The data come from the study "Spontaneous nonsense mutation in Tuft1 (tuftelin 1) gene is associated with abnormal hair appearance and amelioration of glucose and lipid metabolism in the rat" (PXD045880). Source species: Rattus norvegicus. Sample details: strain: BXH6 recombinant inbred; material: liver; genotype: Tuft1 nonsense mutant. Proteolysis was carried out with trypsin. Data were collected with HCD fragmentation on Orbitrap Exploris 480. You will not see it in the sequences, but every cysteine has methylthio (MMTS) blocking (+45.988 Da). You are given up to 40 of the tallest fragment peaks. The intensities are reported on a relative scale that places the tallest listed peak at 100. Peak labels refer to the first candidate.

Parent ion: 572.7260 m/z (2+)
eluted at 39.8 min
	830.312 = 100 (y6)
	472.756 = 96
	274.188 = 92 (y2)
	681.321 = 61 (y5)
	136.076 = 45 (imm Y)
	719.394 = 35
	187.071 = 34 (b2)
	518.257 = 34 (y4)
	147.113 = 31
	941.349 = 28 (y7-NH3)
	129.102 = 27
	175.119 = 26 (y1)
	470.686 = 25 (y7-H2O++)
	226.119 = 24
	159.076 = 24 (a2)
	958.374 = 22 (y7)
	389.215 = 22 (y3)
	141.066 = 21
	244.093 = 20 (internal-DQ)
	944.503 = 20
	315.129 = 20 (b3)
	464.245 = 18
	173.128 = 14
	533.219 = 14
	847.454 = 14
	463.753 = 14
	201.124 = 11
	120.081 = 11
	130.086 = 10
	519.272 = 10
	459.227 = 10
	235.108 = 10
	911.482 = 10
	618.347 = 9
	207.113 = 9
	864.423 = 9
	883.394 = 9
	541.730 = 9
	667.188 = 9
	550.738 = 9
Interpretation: ADQCYEDVR - 99%
Modifications: only the fixed ones; Molecular formula: C45H69N13O18S2; Precursor error: +4.3 ppm; Intensity explained: 54%; Bonds covered: 7 of 8; Protein: Coronin-1A (Coro1a, Q91ZN1); Location: 21-29; Organism: Rattus norvegicus; Precursor neutral mass: 1143.437 Da